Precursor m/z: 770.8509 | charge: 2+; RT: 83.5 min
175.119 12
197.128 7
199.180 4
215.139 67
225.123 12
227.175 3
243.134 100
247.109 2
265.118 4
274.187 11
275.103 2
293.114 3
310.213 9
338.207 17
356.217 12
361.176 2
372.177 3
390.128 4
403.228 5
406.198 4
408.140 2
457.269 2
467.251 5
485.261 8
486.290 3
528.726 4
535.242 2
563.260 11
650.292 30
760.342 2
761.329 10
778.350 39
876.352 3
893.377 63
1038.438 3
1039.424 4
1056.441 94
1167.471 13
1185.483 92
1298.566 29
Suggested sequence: ELIEYDQSC[+57.0215]EVR
Estimated probability: 0.99
Next best: none
Chemical formula: C64H101N17O25S
Monoisotopic mass: 1539.6875 Da
Error: -0.2 ppm
Explained intensity: 95%
Backbone bonds with an ion: 10 of 11
Protein's organism: Aquifex aeolicus
Stretches of unproven order: E1-L2
What each peak is:
175.12	y(1)
199.18	internal-LI-CO
215.14	a(2)
225.12	b(2)-H2O
227.18	internal-LI
243.13	b(2)
265.12	internal-EY-CO
274.19	y(2)
275.10	internal-EY-H2O
293.11	internal-EY
338.21	b(3)-H2O
356.22	b(3)
390.13	internal-EYD-H2O
403.23	y(3)
406.20	internal-IEY
408.14	internal-EYD
457.27	a(4)
467.25	b(4)-H2O
485.26	b(4)
528.73	y(8)²⁺
563.26	y(4)
650.29	y(5)
760.34	y(6)-H2O
761.33	y(6)-NH3
778.35	y(6)
876.35	y(7)-NH3
893.38	y(7)
1038.44	y(8)-H2O
1056.44	y(8)
1167.47	y(9)-H2O
1185.48	y(9)
1298.57	y(10)

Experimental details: Species sampled: Aquifex aeolicus. Conditions of this sample: strain: VF5; material: cells; medium: SME mineral medium with thiosulfate under H2/CO2; time: late exponential phase; extract: total protein extract (5% SDS), S-Trap digestion. The protein sample was treated with trypsin for digestion. Spectra from Q Exactive, fragmentation method HCD.